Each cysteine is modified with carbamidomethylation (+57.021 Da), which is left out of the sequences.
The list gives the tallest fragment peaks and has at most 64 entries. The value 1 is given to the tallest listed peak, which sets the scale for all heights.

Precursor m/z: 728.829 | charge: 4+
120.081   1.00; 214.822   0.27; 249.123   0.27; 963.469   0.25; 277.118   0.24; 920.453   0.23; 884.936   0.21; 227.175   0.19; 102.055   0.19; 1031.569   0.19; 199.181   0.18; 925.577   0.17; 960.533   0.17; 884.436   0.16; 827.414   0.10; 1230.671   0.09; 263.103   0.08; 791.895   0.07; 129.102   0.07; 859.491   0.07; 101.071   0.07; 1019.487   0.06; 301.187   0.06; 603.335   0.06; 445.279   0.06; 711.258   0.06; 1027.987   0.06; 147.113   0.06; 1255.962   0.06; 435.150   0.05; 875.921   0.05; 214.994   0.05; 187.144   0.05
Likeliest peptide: FEGDFDFESANAQFNREELDKEFK, probability 0.90
Mods: none | Chemical formula: C130H182N32O45 | Share of listed intensity explained: 60% | Bond coverage: 8 of 23 | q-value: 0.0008 | Source protein: Protein LSM14 homolog B (Lsm14b, Q8CGC4) | Neutral mass: 2911.287 Da | Order taken from the database: F1-E2, G3-D6, S9-A10, Q13-F23
Ion assignments: 147.113 (y1); 791.895 (y12++); 827.414 (y13++); 884.436 (y14++); 963.469 (y16++); 1027.987 (y17++); 277.118 (b2); 711.258 (b6); 129.102 (y1-H2O); 875.921 (y14-NH3++); 249.123 (a2); 263.103 (internal DF); 435.150 (internal GDFD); 101.071 (imm(Q)); 102.055 (imm(E)); 120.081 (imm(F)); 884.936 (y14++ 13C)

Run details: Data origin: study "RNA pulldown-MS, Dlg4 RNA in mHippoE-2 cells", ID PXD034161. The biological material was derived from Mus musculus. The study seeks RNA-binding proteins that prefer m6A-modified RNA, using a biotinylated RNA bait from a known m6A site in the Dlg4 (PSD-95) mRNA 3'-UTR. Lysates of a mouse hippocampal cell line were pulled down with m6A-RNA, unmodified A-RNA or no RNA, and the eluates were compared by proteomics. Experimental condition: strain: mHippoE-2; material: hippocampal cell line lysate; extract: RNA pulldown, streptavidin-agarose, biotin elution. Cleavage enzyme: trypsin. Spectrometer: Q Exactive HF.